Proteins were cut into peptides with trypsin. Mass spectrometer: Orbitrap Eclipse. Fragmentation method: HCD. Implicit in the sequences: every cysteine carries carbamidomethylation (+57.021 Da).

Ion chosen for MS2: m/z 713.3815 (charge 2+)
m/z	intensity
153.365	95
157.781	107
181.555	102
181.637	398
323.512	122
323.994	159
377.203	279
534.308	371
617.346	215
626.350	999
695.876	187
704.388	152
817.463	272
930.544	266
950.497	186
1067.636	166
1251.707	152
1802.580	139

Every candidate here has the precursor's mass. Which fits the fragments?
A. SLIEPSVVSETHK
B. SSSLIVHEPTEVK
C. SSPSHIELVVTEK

Best fit: C

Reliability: 99%
Peak identities: y11^2 (626.350), y9^2 (534.308), y3 (377.203), y7 (817.463), y8 (930.544), y11-18^2 (617.346), b9 (950.497), parent-18^2 (704.388), y11 (1251.707)